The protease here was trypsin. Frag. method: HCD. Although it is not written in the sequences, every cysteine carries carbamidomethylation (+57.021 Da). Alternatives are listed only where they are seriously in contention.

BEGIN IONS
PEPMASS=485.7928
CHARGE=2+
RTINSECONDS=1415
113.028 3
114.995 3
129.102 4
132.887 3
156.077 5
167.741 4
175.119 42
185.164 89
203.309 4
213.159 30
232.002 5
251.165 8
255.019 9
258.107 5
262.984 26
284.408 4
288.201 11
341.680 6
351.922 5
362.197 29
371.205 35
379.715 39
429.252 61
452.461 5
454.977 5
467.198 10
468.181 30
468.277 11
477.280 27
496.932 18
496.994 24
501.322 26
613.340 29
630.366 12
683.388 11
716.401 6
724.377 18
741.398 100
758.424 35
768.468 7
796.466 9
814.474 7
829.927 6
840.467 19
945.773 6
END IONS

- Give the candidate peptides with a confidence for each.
  - LVQEGRLR	confident

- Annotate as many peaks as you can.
  175.12: y1
185.16: a2
213.16: b2
251.17: y4 2+
258.11: QE internal
288.20: y2
371.21: y6-NH3 2+
379.72: y6 2+
429.25: y7 2+
477.28: p-NH3 2+
501.32: y4
613.34: y5-NH3
630.37: y5
683.39: b6
741.40: y6-NH3
758.42: y6
768.47: a7
796.47: b7
840.47: y7-NH3

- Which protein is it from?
  Ankyrin repeat domain-containing protein 16 (ANKRD16, Q6P6B7), residues 13 to 20.

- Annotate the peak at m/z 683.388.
  Peak at m/z 683.388, assigned b6: the first 6 residues (LVQEGR), charge 1+.